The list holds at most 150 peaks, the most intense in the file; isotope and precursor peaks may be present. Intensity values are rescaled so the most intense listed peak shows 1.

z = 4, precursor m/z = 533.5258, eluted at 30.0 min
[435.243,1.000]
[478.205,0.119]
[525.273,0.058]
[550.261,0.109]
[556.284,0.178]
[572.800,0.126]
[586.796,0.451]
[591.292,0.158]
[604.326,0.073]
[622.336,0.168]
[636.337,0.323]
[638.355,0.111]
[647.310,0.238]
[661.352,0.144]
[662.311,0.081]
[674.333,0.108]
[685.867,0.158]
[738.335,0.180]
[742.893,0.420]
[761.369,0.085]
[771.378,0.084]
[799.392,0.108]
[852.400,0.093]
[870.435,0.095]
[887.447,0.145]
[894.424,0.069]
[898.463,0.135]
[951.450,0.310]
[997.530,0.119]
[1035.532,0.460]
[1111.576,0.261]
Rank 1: YPLPQGEIHHVVNPDPYR [high]
Mods: none
Calculated mass: 2130.0647 Da
Precursor mass error: +4.4 ppm
Share of listed intensity explained: 57%
Backbone bonds with an ion: 8 of 17
Measured neutral mass: 2130.074 Da
Stretches of unproven order: Y1-I8, P16-R18
What each peak is:
435.243  y3
1035.532  b9
586.796  b10^2
742.893  b13^2
636.337  b11^2
647.310  y5
685.867  b12^2
898.463  b8
550.261  y4
870.435  y15-H2O^2
761.369  y6
525.273  internal PQGEI

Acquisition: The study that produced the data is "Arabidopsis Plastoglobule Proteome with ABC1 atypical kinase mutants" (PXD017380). The sample was obtained from Arabidopsis thaliana. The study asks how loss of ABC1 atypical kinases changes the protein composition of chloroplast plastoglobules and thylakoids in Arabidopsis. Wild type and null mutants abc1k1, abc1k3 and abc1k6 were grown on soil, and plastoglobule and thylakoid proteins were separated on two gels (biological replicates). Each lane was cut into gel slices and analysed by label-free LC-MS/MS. Thylakoids pelleted from leaf homogenate; plastoglobules released by sonication and floated on sucrose, lyophilized; SDS-PAGE, lanes cut into 7 or 9 slices, in-gel trypsin digestion; label-free nano-LC-MS/MS on Q Exactive. Sample conditions: strain: Col-0; time: 2.5 weeks growth; medium: soil, 16 hour photoperiod. Peptides were generated by digestion with trypsin. These spectra were measured on Q Exactive.